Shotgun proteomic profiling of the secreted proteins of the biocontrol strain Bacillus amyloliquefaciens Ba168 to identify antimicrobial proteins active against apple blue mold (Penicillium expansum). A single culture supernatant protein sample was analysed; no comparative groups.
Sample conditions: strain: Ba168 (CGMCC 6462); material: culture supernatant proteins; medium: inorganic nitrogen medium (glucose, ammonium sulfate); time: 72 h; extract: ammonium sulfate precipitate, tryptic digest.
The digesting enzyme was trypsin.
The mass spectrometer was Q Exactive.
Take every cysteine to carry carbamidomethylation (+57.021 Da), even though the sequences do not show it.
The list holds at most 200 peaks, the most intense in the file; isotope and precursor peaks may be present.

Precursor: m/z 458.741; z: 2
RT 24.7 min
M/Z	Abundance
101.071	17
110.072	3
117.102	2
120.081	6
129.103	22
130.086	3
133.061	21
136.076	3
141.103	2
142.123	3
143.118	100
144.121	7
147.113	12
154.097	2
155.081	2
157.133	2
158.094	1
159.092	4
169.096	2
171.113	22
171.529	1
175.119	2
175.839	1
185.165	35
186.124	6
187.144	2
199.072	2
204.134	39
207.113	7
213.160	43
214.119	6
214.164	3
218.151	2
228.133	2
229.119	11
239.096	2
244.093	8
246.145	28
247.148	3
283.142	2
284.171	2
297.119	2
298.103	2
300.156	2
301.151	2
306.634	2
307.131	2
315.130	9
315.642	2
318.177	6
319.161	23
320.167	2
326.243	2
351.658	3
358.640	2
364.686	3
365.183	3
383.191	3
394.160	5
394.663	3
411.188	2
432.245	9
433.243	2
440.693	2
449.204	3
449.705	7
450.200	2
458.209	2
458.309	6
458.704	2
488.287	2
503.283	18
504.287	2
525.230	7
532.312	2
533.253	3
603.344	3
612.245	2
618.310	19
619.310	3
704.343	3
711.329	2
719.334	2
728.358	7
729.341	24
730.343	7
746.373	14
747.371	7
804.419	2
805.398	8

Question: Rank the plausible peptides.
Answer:
- AVQDALDGK: 99%

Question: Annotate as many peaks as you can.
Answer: 143.12 (a2) | 204.13 (y2) | 729.34 (y7-NH3) | 319.16 (y3) | 129.10 (y1-H2O) | 171.11 (b2) | 618.31 (y6) | 503.28 (y5) | 101.07 (immonium Q) | 746.37 (y7) | 147.11 (y1) | 229.12 (int LD) | 315.13 (int QDA) | 432.25 (y4) | 244.09 (int QD) | 747.37 (y7 M+1) | 730.34 (y7-NH3 M+1) | 728.36 (y7-H2O) | 144.12 (a2 M+1) | 186.12 (y2-H2O) | 364.69 (y7-H2O^2) | 130.09 (y1-NH3) | 619.31 (y6 M+1) | 504.29 (y5 M+1) | 301.15 (y3-H2O) | 228.13 (int VQ) | 300.16 (int DAL) | 320.17 (y3 M+1)

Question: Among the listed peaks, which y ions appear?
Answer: y1, y2, y3, y4, y5, y6 and y7.

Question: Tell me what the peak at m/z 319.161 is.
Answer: The ion observed at m/z 319.161 is y3. It represents the last 3 residues (DGK), charge 1+.